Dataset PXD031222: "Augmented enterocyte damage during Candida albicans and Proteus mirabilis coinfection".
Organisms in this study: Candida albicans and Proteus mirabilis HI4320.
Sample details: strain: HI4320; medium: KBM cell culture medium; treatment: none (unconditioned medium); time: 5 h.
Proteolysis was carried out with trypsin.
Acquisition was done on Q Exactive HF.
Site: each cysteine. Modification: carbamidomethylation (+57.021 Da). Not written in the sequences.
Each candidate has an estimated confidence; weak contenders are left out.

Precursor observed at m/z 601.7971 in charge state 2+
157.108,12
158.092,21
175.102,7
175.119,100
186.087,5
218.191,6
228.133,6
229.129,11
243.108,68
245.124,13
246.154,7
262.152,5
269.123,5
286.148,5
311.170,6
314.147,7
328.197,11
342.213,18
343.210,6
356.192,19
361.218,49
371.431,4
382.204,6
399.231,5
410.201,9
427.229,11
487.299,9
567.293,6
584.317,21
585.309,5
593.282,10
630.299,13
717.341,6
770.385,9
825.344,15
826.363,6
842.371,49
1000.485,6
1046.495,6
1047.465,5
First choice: RGGQSSGPDVSR
ID confidence: 99%
Molecular formula: C46H79N19O19
Matched intensity: 64%
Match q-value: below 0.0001
From protein: ATP-dependent protease ATPase subunit HslU (hslU, B4F171)
Organism: Proteus mirabilis
Observed mass: 1201.580 Da
Order taken from the database: G2-S5, S6-G7, P8-D9
Fragment matches:
ion	m/z
y1	175.119
internal-GGQ	243.108
y3	361.218
b9	842.371
y1-NH3	158.092
b9-NH3	825.344
b7	630.299
y2-NH3	245.124
y1-H2O	157.108
precursor-NH3++	593.282
y3-H2O	343.210
y11	1046.495
y7	717.341
y2	262.152
internal-GQ	186.087